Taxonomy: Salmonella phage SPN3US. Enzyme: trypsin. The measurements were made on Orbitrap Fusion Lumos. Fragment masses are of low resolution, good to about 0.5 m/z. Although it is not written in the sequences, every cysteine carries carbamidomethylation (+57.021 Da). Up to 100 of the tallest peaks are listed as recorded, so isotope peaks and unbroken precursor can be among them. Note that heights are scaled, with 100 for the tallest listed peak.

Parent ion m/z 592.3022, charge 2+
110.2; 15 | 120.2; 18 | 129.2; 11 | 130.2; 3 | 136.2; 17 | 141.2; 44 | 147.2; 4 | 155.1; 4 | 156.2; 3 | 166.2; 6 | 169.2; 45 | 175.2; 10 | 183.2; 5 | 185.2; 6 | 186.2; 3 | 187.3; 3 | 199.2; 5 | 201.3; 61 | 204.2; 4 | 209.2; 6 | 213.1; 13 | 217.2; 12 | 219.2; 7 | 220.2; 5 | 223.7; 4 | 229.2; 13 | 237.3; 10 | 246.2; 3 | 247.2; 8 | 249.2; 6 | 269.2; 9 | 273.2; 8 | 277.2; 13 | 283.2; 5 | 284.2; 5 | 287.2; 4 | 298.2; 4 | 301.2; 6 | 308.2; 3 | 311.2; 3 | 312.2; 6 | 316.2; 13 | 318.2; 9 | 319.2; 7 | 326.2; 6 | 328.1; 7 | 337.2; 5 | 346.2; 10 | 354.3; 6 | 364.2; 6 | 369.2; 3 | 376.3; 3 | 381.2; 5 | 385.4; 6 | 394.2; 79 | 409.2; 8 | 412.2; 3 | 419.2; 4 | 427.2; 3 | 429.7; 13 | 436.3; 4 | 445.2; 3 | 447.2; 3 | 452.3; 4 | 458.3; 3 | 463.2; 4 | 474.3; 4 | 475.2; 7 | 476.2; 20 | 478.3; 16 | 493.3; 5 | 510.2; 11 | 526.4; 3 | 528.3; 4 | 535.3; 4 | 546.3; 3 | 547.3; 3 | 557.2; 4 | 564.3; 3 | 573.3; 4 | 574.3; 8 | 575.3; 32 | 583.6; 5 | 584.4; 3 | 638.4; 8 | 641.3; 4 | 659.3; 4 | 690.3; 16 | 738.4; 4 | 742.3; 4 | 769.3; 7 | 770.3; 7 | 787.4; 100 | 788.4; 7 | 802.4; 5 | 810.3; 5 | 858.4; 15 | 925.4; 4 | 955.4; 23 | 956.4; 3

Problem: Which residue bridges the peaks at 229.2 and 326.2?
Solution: Delta = 97.0; match: proline (P) (residue mass 97.1).

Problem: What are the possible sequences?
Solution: DIPAPDVGTNGK
Confidence in the match: 99%

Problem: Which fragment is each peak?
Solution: y1 +K (147.2) | y2 +G (204.2) | y3 +N (318.2) | y4 +T (419.2) | y6 +VG (575.3) | y7 +D (690.3) | y8 +P (787.4) | y8^2+ (394.2) | y9 +A (858.4) | y9^2+ (429.7) | y10 +P (955.4) | y10^2+ (478.3) | b2 +DI (229.2) | b3 +P (326.2) | y3-NH3 (301.2) | y6-H2O (557.2) | y8-H2O (769.3) | y8-NH3 (770.3) | b3-H2O (308.2) | a2 (201.3) | a3 (298.2) | a4 (369.2) | y5 or b5-H2O (476.2) | y8 isotope (788.4) | y10 isotope (956.4)